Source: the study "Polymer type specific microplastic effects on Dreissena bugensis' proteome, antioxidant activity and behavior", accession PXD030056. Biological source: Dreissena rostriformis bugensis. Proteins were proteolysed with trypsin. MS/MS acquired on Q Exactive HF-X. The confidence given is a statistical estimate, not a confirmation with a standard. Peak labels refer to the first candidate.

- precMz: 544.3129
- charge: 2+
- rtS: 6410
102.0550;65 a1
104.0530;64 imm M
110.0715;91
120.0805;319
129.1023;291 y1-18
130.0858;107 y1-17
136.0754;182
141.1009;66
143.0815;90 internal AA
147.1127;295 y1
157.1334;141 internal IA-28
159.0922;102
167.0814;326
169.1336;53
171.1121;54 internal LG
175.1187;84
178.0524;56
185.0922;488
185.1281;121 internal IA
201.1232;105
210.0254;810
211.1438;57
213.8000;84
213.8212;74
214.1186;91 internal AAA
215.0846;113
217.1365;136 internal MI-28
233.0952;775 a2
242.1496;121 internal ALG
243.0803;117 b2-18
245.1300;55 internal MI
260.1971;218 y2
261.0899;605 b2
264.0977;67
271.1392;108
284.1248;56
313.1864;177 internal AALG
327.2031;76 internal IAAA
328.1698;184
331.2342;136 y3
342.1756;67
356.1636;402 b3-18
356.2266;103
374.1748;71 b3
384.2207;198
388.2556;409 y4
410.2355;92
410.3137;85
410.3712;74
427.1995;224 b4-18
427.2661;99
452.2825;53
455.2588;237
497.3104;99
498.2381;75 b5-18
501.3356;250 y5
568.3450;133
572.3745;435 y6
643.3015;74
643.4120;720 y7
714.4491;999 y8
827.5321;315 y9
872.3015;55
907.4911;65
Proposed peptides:
1. EMIAAALGALK (very high)
Chemical formula: C48H86N12O14S | Calculated mass: 1086.6107 Da | Mass error: +0.5 ppm | Bond coverage: 9 of 10 | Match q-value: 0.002 | Observed mass: 1086.611 Da | Peptide ends: one end was not made by the enzyme